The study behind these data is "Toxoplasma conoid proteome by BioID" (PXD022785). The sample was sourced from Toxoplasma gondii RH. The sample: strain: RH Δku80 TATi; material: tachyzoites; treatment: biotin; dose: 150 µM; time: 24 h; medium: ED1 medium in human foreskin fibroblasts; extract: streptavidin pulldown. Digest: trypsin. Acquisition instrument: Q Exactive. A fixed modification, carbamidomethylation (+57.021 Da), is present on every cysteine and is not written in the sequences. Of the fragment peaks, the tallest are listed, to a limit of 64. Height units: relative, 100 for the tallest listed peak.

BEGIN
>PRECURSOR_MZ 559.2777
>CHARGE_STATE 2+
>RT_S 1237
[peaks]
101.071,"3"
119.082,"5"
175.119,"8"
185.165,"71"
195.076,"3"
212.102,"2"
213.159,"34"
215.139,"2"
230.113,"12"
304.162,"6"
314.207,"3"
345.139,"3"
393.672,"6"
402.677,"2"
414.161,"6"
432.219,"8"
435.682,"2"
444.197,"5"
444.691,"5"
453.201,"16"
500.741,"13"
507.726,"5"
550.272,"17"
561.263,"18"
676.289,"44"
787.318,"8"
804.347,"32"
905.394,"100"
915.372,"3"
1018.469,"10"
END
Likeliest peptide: VLTQDEQER
Probability: 99%
Mods: none
Precursor error: -0.2 ppm
Intensity explained: 95%
Protein match: Myosin-A (O00934)
Residues: 279-287
Protein's organism: Toxoplasma gondii
Explained peaks: 101.071 immonium Q | 175.119 y(1) | 185.165 a(2) | 212.102 int. TQ-H2O | 213.159 b(2) | 215.139 int. LT | 230.113 int. TQ | 304.162 y(2) | 314.207 b(3) | 345.139 int. TQD | 393.672 y(6)-H2O++ | 402.677 y(6)++ | 432.219 y(3) | 444.197 y(7)-H2O++ | 444.691 y(7)-NH3++ | 453.201 y(7)++ | 500.741 y(8)-H2O++ | 550.272 precursor-H2O++ | 561.263 y(4) | 676.289 y(5) | 787.318 y(6)-NH3 | 804.347 y(6) | 905.394 y(7) | 1018.469 y(8)